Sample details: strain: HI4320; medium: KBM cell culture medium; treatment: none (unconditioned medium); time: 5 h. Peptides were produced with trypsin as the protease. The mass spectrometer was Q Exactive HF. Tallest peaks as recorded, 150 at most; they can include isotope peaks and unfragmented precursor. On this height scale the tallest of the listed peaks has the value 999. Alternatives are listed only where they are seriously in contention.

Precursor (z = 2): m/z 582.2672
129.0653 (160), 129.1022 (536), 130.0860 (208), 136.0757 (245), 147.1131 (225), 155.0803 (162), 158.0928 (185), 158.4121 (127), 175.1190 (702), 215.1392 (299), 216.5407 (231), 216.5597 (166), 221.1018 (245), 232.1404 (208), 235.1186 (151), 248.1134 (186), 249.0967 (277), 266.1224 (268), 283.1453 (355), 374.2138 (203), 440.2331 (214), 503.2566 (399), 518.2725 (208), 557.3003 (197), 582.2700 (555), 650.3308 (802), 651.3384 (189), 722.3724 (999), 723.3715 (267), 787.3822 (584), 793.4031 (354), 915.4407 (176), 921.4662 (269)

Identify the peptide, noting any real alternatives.
1) M(ox)TQHFEQAR [0.99]

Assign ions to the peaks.
ion	m/z
y(5)+	650.3308
y(1)+	175.1190
y(6)+	787.3822
prec++	582.2700
y(4)+	503.2566
b(4)-NH3++	249.0967
y(3)+	374.2138
y(5)+ isotope	651.3384
y(1)-NH3+	158.0928
y(7)+	915.4407

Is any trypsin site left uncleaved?
Zero.

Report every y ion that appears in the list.
y1, y3, y4, y5, y6 and y7.

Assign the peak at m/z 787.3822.
At m/z 787.3822: y(6)+, corresponding to the last 6 residues (HFEQAR), charge 1+.